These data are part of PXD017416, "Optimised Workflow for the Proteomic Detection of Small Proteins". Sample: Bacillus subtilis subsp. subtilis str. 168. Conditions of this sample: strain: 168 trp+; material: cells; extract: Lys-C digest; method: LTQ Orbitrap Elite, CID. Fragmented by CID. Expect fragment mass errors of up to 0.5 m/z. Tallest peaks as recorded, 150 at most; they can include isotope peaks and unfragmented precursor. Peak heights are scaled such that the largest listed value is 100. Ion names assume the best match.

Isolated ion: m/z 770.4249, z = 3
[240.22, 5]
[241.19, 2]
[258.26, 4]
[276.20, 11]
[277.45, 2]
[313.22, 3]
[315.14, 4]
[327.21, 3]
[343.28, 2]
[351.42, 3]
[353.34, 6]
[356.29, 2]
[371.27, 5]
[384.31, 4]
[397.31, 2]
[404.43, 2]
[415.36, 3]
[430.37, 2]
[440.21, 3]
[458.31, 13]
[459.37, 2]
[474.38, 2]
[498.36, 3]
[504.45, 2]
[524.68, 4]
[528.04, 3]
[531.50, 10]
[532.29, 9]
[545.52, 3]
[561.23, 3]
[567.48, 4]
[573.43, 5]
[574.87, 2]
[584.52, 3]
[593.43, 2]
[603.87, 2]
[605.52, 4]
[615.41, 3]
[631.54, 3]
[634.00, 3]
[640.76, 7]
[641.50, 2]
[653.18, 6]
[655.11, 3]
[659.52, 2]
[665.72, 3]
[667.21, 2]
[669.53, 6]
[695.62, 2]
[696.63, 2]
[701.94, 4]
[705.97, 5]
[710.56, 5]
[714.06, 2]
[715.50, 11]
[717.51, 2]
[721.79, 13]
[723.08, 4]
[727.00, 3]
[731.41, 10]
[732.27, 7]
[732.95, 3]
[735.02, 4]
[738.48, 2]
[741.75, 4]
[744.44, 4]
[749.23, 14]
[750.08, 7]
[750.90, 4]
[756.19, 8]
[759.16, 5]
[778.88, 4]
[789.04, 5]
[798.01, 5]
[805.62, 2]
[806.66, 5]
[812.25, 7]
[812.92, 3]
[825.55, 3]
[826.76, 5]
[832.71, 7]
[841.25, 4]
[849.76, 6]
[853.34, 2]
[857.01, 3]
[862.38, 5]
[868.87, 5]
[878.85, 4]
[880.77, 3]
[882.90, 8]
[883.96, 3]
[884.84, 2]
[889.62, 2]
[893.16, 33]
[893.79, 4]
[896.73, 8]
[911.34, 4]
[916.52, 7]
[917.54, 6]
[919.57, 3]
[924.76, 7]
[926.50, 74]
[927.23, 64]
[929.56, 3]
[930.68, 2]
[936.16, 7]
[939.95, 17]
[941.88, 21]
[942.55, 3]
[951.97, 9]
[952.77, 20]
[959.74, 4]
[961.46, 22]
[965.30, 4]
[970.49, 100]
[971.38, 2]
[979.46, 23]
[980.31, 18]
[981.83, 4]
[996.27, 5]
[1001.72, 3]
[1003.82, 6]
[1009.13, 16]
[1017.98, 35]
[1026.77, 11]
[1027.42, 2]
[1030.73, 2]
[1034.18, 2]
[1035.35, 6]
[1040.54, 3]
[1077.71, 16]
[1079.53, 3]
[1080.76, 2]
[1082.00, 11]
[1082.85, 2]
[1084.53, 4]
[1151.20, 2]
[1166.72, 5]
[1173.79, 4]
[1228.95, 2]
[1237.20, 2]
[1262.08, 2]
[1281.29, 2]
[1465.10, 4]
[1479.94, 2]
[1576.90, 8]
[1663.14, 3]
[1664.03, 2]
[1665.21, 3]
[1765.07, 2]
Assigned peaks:
240.22: b2-H2O
276.20: y2
458.31: b4
459.37: b4 M+1
531.50: y5
659.52: y6
749.23: y13++
926.50: y17++
951.97: b18-H2O++
970.49: y18++
1017.98: b19++
1026.77: y19++
1030.73: y9
1082.00: b20++
1166.72: b11
Hits:
1. (+43.01)-ITLSPEGAQLLLEEIQAALKE [very low]
Neutral mass: 2308.253 Da